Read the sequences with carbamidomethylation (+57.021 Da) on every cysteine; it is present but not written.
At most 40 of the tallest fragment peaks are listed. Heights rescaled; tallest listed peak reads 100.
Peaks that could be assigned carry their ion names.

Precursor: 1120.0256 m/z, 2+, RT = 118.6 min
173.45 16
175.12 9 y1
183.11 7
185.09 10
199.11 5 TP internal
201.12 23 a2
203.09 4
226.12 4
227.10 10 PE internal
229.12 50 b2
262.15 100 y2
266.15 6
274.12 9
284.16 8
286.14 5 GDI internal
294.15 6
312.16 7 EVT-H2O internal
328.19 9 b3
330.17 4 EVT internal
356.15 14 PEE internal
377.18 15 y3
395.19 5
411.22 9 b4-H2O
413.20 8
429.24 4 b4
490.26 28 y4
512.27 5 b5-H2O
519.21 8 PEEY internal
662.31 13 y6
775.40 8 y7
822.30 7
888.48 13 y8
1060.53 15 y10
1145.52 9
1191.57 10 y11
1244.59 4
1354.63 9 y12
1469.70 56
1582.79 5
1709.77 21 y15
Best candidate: VEVTTPEEYMGDIIGDLN[+0.9840]SR [99%]
Modified residues: deamidation on N18 | Molecular formula: C95H151N23O37S | Precursor error: +0.2 ppm | Cleavages seen: 14 of 19 | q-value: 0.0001 | Protein match: Elongation factor G (fusA, Q8R602) | Residues: 608-627 | Stretches of unproven order: V1-E2, P6-E8, G11-D12, G15-D16

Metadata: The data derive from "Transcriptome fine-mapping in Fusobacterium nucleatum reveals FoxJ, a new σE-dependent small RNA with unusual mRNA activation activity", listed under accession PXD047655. Organism of origin: Fusobacterium nucleatum subsp. nucleatum ATCC 23726. Experimental condition: strain: ATCC 23726; material: cells; genome: NZ_CP028109.1. Digested with trypsin. Peptides were fragmented with HCD and the spectra were recorded on Orbitrap Fusion.